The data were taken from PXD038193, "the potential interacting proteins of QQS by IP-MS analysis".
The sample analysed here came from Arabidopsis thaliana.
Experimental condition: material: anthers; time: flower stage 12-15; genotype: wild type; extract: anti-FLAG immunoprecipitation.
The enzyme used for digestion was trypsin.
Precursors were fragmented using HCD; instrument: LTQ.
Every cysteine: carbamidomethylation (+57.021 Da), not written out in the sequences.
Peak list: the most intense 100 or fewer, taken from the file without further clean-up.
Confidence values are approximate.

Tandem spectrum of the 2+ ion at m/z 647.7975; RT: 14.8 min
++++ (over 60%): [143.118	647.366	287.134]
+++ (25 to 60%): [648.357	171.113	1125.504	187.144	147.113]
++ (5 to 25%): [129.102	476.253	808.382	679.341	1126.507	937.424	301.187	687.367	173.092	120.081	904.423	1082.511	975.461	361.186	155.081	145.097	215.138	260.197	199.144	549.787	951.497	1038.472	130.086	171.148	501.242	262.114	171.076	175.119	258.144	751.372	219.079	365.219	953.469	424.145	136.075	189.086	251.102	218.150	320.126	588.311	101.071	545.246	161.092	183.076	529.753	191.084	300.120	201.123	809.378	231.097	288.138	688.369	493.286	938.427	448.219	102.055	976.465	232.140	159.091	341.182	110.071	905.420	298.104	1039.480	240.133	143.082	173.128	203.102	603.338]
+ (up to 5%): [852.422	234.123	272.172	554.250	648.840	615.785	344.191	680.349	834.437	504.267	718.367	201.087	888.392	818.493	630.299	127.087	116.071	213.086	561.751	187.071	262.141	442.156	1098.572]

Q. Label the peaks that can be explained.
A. 147.113 = y1, 260.197 = y2, 504.267 = y4, 603.338 = y5, 718.367 = y6, 904.423 = y8, 975.461 = y9, 561.751 = y10 2+, 173.092 = b2, 320.126 = b3, 129.102 = y1-H2O, 130.086 = y1-NH3, 529.753 = y10-CH4SO 2+, 155.081 = b2-H2O, 145.097 = a2, 102.055 = immonium E, 905.420 = y8 iso1, 976.465 = y9 iso1

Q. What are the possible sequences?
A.
1. TAM[Oxidation]AGEDVEDIK (secure, 99%)
Further peaks fit a co-eluting peptide: AVSTEEGEQFAK, 2+, precursor 648.31. Ions: 171.113 = b2, 218.150 = y2, 258.144 = b3, 365.219 = y3, 679.341 = y6, 808.382 = y7, 937.424 = y8, 1038.472 = y9, 1125.504 = y10